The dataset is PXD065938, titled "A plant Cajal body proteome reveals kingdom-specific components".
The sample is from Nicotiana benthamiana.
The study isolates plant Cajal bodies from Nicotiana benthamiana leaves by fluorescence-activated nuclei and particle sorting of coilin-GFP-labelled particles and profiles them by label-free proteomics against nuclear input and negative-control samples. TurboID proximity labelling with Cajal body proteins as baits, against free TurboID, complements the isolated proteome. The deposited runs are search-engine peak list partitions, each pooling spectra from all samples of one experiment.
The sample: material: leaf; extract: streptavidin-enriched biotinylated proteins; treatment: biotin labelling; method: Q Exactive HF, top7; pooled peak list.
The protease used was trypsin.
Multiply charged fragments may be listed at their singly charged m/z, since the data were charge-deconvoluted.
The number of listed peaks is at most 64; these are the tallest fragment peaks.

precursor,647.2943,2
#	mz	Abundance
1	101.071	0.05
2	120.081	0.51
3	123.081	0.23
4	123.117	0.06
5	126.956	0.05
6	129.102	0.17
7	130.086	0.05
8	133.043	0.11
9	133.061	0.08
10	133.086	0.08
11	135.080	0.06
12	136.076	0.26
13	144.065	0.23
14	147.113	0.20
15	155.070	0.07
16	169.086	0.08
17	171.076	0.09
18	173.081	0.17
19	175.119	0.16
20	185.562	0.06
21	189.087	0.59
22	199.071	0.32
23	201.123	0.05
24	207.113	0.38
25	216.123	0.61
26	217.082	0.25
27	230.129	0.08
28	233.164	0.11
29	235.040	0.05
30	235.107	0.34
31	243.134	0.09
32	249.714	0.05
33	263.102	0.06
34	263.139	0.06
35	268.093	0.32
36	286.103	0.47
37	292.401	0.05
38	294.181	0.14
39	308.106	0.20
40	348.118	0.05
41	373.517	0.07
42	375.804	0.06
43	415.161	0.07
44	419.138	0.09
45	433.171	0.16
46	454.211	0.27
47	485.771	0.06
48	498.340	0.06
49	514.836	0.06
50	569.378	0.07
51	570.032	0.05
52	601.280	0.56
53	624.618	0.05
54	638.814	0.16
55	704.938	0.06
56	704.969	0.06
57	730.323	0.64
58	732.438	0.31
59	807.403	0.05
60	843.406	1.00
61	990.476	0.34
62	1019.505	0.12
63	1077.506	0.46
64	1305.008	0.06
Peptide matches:
  DTSFLEFC[+57.0215]FK [very strong]
Modifications: carbamidomethylation on C8
Theoretical neutral mass: 1292.5747 Da
Cleavages seen: 8 of 9
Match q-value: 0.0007
Observed mass: 1292.574 Da
Stretches of unproven order: D1-T2
Marked peaks: 120.08 is imm F | 129.10 is y(1)-18 | 130.09 is y(1)-17 | 133.04 is imm C(cam) | 147.11 is y(1) | 189.09 is a(2) | 199.07 is b(2)-18 | 207.11 is int SF-28 | 217.08 is b(2) | 235.11 is int SF | 243.13 is int LE | 286.10 is b(3)-18 | 294.18 is y(2) | 308.11 is int FC[+57.0215] | 433.17 is b(4)-18 | 454.21 is y(3) | 601.28 is y(4) | 730.32 is y(5) | 843.41 is y(6) | 990.48 is y(7) | 1077.51 is y(8)